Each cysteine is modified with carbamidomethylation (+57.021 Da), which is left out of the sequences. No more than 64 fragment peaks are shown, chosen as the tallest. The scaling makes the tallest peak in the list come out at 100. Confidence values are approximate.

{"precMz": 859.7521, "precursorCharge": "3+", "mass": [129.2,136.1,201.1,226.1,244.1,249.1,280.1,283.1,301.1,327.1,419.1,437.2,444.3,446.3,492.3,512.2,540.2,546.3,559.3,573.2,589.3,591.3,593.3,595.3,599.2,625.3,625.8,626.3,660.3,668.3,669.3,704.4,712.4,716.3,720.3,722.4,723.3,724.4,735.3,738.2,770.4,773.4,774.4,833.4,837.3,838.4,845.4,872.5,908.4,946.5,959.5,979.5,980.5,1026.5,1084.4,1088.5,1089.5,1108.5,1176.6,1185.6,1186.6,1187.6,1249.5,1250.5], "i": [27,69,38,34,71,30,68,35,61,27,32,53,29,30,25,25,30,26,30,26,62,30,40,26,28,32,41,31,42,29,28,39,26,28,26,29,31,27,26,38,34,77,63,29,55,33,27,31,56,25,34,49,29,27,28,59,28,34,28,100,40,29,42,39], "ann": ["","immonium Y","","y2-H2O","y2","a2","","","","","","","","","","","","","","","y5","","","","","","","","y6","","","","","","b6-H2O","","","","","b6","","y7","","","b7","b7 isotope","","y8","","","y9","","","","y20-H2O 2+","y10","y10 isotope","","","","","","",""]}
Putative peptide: YLDQFAVMGTIYSESVLATDEPK [very likely, 90%]
Modifications: none
Theoretical neutral mass: 2576.2356 Da
Precursor error: -0.4 ppm
Intensity explained: 30%
From protein: Phosphate acyltransferase (plsX, Q114K1)
Protein positions: 157-179
Stretches of unproven order: Y1-A6, M8-S13, T19-E21, P22-K23

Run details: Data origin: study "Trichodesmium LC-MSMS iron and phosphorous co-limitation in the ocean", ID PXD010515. The biological material was derived from Trichodesmium erythraeum IMS101. The sample: strain: IMS101. Proteolysis: trypsin. The instrument used was Orbitrap Fusion. Low-resolution MS/MS; allow 0.5 m/z on fragment masses.